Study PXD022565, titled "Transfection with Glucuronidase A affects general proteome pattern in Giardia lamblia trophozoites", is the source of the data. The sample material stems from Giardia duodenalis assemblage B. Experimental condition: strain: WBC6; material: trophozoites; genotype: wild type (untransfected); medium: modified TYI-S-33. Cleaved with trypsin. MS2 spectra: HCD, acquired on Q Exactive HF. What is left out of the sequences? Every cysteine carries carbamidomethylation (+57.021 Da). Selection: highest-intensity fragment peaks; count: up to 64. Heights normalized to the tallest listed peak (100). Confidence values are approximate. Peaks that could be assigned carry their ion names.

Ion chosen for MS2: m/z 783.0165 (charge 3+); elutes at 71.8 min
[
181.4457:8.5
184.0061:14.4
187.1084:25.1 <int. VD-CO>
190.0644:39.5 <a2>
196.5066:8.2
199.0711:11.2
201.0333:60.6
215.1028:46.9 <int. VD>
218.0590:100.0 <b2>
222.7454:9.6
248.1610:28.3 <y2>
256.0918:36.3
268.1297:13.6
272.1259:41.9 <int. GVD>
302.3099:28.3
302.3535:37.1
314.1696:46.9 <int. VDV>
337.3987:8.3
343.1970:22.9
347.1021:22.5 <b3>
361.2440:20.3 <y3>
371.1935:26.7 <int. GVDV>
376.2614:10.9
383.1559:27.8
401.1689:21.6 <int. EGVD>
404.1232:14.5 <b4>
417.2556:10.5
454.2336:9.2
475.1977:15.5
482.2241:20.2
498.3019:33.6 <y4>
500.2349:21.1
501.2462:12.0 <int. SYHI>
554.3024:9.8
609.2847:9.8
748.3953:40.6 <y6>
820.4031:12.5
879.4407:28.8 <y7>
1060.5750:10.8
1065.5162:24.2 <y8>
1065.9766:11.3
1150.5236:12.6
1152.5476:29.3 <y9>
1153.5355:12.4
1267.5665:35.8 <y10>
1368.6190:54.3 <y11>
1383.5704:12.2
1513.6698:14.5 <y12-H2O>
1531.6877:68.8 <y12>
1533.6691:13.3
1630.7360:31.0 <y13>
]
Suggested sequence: GCEGVDVVYTDSWMSYHITK
Est. probability: 0.99
Other contenders: none in contention
Molecular formula: C103H151N25O34S2
Monoisotopic mass: 2346.0297 Da
Matched intensity: 63%
Bond coverage: 14 of 19
Species: Giardia duodenalis
Precursor neutral mass: 2346.028 Da
Order taken from the database: G1-C2, V5-V7, S15-Y16, T19-K20